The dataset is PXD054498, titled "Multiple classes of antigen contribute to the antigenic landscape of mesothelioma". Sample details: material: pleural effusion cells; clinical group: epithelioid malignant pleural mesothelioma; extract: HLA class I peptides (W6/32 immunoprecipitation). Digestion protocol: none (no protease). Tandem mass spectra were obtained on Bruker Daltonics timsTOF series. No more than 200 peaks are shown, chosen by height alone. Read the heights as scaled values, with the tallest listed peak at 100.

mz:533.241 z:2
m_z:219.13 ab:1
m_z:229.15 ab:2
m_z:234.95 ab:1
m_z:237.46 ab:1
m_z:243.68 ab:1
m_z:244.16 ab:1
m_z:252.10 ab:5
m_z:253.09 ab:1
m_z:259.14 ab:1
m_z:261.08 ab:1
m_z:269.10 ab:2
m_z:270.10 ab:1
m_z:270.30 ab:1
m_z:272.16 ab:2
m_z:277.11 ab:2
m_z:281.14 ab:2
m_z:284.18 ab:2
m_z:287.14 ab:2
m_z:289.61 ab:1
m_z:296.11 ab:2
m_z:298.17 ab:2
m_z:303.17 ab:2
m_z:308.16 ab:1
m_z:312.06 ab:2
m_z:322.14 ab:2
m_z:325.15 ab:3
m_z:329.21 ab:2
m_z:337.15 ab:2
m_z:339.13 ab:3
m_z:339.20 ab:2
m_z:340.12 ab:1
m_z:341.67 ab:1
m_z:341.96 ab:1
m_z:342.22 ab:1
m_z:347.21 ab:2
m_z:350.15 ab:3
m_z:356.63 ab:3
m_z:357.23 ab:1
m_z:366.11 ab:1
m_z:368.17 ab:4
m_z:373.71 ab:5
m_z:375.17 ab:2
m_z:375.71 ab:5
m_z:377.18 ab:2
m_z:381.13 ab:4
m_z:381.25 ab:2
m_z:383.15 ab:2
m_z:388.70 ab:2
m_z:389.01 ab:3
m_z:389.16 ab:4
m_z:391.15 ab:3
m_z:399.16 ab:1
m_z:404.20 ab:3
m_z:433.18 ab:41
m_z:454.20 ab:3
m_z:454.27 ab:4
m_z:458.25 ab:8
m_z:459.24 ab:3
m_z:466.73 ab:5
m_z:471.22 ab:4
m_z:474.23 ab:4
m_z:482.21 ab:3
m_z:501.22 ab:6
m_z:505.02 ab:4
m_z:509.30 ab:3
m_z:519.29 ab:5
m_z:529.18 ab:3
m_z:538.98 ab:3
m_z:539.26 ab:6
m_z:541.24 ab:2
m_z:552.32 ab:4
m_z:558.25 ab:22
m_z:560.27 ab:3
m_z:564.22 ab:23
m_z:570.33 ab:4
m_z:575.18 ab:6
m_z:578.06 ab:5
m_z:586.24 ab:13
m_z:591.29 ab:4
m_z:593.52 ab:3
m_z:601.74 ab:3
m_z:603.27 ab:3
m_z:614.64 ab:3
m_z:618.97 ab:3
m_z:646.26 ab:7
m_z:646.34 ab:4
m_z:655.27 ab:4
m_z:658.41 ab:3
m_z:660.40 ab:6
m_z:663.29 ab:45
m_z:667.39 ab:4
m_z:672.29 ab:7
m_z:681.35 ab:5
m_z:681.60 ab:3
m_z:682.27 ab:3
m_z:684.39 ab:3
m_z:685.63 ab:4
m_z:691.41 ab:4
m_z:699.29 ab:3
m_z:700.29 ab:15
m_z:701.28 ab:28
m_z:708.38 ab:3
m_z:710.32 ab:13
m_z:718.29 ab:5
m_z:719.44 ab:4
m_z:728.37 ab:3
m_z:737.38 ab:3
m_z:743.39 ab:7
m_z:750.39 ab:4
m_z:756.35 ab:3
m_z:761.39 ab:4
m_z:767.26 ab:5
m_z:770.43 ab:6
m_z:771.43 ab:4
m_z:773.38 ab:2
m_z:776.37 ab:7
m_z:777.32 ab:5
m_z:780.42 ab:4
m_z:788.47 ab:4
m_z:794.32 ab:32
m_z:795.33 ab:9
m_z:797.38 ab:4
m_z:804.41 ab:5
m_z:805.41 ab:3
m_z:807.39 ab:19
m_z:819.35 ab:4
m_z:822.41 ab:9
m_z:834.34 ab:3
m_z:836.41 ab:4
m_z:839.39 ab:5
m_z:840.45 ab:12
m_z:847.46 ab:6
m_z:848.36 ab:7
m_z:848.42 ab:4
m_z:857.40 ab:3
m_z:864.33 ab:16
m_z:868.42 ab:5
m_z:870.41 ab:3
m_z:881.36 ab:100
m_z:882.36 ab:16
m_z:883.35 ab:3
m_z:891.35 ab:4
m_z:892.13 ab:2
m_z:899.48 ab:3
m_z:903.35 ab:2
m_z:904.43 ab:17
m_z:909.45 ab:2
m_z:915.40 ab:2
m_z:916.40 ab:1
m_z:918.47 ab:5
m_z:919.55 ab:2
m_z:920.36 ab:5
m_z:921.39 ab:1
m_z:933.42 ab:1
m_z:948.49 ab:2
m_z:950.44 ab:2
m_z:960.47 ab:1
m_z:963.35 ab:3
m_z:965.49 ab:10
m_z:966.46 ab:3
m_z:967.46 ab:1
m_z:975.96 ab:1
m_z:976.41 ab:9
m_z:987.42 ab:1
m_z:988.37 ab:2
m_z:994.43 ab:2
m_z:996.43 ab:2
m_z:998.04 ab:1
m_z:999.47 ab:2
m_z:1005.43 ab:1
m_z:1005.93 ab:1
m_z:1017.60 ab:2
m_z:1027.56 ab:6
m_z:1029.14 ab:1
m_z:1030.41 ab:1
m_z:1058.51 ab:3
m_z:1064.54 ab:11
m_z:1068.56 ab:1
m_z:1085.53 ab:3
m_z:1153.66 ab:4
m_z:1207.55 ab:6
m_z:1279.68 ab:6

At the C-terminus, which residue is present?
Tyrosine [Y].

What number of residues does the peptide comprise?
Number of residues: 9.

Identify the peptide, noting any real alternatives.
{"ALSMVMHNY": "99%"}

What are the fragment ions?
881.36 y7, 663.29 y5, 433.18 y3, 794.32 y6, 564.22 y4, 864.33 y7-NH3, 882.36 y7 M+1, 795.33 y6 M+1, 646.26 y5-NH3, 368.17 int VMH, 482.21 int VMHN, 883.35 y7 M+2, 383.15 int MHN, 272.16 b3, 244.16 a3

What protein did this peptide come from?
Retroelement silencing factor 1 (RESF1, Q9HCM1), residues 737 to 745.